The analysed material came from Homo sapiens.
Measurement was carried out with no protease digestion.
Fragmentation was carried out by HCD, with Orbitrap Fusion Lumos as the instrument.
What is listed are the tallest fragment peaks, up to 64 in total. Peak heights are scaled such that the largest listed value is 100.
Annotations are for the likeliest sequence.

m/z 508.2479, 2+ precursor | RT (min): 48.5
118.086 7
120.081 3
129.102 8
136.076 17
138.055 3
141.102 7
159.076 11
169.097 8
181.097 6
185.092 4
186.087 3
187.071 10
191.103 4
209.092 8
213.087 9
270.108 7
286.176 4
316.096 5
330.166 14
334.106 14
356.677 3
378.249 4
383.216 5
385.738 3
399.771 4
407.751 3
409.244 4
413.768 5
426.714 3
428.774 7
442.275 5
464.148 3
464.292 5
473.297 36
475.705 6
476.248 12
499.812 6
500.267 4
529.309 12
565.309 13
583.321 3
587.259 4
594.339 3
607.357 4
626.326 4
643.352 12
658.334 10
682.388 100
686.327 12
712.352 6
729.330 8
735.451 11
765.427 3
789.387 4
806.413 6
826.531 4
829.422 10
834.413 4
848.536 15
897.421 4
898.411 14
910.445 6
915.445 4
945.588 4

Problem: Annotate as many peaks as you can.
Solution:
118.086 y1 +V
330.166 y3 +PD
682.388 y6 +PRV
829.422 y7 +M[Oxidation]
187.071 b2 +DA
334.106 b3 +M[Oxidation]
587.259 b5 +PR
686.327 b6 +V
898.411 b8 +PD
765.427 y7-64
270.108 b3-64
316.096 b3-18
834.413 b8-64
159.076 a2
658.334 a6
476.248 parent-64^2
500.267 internal-M[Oxidation]PRV
565.309 internal-PRVPD

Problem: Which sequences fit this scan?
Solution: DAM[Oxidation]PRVPDV
Reliability: very high
Alternative assignments: nothing close
Probably co-isolated: APLKRFLTA (2+, m/z 508.82): b2 169.097, y2 191.103, y5 607.357, y6 735.451, b7 826.531, y7 848.536, y8 945.588